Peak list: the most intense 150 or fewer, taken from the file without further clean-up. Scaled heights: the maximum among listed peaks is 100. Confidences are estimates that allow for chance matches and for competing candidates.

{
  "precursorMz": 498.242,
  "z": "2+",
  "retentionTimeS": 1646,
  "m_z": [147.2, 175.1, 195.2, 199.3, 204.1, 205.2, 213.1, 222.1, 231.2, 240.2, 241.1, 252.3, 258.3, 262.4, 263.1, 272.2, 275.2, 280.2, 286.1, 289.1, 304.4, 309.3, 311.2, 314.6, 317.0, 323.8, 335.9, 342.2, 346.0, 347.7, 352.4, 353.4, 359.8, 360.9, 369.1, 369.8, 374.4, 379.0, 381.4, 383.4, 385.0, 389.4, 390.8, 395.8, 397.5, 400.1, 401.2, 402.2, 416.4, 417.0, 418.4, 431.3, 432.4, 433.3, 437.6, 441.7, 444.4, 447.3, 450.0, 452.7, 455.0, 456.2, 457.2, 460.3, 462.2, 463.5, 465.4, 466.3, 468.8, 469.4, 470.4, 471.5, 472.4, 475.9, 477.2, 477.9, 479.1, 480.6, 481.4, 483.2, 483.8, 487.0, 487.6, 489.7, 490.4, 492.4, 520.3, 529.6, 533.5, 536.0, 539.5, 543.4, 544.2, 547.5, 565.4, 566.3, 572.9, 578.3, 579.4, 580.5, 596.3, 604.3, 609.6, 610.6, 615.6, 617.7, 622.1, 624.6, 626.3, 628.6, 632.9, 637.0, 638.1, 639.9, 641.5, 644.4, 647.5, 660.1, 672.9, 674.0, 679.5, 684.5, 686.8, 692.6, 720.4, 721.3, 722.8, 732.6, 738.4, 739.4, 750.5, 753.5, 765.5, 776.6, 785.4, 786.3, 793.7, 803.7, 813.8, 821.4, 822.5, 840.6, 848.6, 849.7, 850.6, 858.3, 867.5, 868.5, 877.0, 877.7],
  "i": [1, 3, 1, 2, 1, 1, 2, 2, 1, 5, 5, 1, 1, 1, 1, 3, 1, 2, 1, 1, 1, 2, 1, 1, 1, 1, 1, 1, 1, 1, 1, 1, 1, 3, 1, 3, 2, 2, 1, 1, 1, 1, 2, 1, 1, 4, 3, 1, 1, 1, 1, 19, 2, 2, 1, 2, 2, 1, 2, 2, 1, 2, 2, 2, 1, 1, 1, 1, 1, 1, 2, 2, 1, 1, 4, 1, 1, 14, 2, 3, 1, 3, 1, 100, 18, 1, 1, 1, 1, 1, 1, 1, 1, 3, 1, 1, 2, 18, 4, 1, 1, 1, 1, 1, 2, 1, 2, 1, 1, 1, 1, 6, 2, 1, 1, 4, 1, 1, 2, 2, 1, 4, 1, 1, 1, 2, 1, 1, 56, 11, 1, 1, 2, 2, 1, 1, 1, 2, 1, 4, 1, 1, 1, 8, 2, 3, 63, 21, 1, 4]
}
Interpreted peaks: 175.1 y1 +R | 374.4 y4 +GAA | 431.3 y5 +G | 578.3 y6 +F | 738.4 y7 +C(cam) | 369.8 y7++ | 867.5 y8 +E | 821.4 b8 | 721.3 y7-NH3 | 240.2 b2-H2O | 400.1 b3-H2O | 489.7 precursor-H2O++ | 432.4 y5 M+1 | 579.4 y6 M+1 | 739.4 y7 M+1 | 822.5 b8 M+1 | 868.5 y8 M+1
Putative IDs: {"KEC(cam)FGGAAR": "confident, 99%"}
Intensity explained: 59% | Bonds covered: 6 of 8 | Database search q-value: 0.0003 | Precursor neutral mass: 994.469 Da

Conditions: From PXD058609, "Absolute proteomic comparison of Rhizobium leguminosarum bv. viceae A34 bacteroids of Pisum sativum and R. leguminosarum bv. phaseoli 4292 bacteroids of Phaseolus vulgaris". Experimental condition: material: root nodule bacteroids. enzyme=trypsin. Precursors were fragmented using CID; instrument: LTQ Orbitrap. MS2 resolution: low (0.5 m/z tolerance).